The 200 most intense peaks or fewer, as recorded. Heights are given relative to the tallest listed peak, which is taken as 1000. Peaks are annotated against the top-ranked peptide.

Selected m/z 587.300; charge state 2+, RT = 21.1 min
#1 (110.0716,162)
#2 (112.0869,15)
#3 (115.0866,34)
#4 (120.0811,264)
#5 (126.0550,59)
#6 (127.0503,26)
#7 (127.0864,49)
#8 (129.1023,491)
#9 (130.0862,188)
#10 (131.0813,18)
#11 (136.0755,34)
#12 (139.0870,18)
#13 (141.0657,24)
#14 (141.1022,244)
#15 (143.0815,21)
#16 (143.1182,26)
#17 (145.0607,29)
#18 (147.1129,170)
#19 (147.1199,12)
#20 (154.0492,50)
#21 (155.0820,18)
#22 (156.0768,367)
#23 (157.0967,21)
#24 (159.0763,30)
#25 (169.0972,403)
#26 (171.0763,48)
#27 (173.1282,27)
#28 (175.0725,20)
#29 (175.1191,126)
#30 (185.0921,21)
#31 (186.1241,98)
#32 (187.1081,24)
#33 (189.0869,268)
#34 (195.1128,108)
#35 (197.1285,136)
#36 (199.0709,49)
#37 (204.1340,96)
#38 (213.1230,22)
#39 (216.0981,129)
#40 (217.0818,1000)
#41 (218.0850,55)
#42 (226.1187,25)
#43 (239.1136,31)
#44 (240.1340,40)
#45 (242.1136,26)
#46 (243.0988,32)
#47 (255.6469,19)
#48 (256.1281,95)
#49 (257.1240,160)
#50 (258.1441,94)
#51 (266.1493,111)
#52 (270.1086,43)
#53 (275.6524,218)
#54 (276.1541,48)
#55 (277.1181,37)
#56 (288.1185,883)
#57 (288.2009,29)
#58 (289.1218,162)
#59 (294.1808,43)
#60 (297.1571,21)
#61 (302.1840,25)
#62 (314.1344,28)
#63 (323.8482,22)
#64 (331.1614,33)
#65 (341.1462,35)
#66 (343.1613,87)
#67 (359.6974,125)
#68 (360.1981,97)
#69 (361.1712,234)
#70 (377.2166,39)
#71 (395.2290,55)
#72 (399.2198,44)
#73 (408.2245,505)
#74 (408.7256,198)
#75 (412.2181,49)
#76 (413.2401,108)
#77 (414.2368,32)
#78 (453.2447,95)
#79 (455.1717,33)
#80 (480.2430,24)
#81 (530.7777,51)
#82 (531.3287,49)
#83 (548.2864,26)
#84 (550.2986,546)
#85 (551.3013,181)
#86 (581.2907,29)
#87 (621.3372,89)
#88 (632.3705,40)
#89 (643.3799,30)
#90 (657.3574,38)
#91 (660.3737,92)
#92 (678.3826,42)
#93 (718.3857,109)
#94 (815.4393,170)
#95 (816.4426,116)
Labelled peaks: 156.0768 -> y1+, 257.1240 -> y2+, 453.2447 -> y4+, 550.2986 -> y5+, 621.3372 -> y6+, 718.3857 -> y7+, 359.6974 -> y7++, 815.4393 -> y8+, 408.2245 -> y8++, 217.0818 -> b2+, 288.1185 -> b3+, 239.1136 -> y2-H2O+, 399.2198 -> y8-H2O++, 199.0709 -> b2-H2O+, 270.1086 -> b3-H2O+, 341.1462 -> b4-H2O+, 189.0869 -> a2+, 115.0866 -> int AA-CO, 141.1022 -> int AP-CO, 143.0815 -> int AA, 169.0972 -> int AP, 195.1128 -> int PP, 197.1285 -> int PV, 240.1340 -> int AAP, 266.1493 -> int APP, 294.1808 -> int PPV, 395.2290 -> int PPVT, 110.0716 -> imm H, 218.0850 -> b2+ isotope, 289.1218 -> b3+ isotope, 360.1981 -> y7++ isotope, 408.7256 -> y8++ isotope, 551.3013 -> y5+ isotope, 816.4426 -> y8+ isotope
Best hit: SEAAPPAPPVTH
Confidence: 99%
Modifications: none
Chemical formula: C52H80N14O17
Calculated mass: 1172.5826 Da
Intensity explained: 63%
Bond coverage: 9 of 11
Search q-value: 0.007
Species: Homo sapiens
Observed mass: 1172.585 Da
Cleavage: one end was not made by the enzyme
Order not fixed by the main ion series: S1-E2, P9-V10

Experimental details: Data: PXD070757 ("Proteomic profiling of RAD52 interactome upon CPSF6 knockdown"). Sample source (organism): Homo sapiens. Conditions of this sample: strain: HEK293T; material: cells; genotype: control shRNA; treatment: RAD52-FLAG bait; extract: anti-FLAG immunoprecipitation. The protease here was trypsin. Run on Q Exactive, fragmented with HCD.